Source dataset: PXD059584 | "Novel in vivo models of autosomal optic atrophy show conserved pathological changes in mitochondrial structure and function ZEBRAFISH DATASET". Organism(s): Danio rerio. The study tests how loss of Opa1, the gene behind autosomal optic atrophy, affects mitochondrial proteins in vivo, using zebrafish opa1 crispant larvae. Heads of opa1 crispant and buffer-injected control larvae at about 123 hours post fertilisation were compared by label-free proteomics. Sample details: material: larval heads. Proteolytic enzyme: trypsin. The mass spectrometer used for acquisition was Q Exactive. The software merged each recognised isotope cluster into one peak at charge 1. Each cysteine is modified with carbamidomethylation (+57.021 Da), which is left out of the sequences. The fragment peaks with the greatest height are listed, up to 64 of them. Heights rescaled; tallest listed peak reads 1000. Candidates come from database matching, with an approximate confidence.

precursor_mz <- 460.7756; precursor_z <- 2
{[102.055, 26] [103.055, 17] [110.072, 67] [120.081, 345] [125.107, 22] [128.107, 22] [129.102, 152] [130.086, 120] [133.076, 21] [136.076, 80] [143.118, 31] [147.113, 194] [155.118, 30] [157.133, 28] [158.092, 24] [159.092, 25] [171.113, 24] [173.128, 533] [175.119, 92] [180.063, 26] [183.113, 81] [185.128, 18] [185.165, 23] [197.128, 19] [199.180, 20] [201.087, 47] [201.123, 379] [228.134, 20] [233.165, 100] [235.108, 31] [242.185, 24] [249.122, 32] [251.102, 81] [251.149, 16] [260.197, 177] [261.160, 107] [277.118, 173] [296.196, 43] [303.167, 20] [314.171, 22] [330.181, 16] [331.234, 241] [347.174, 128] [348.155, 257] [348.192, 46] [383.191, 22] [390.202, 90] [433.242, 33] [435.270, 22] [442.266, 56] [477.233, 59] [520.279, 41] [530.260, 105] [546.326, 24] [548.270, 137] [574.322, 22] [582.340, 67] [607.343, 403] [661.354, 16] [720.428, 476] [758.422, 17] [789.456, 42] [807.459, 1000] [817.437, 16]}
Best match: ISLFEALK (0.50); alternatively ISLFEAIK (0.50)
I/L variants: identical fragment masses.
Measured neutral mass: 919.537 Da
Matched peaks for the first candidate:
147.11 → y1
260.20 → y2
331.23 → y3
607.34 → y5
720.43 → y6
807.46 → y7
201.12 → b2
661.35 → b6
129.10 → y1-H2O
130.09 → y1-NH3
242.19 → y2-H2O
442.27 → y4-H2O
789.46 → y7-H2O
183.11 → b2-H2O
296.20 → b3-H2O
173.13 → a2
157.13 → internal AL-CO
185.13 → internal AL
201.09 → internal EA
233.17 → internal LF-CO
249.12 → internal FE-CO
261.16 → internal LF
277.12 → internal FE
314.17 → internal EAL
330.18 → internal SLF-H2O
348.16 → internal FEA
348.19 → internal SLF
390.20 → internal LFE
477.23 → internal SLFE
102.06 → imm E
120.08 → imm F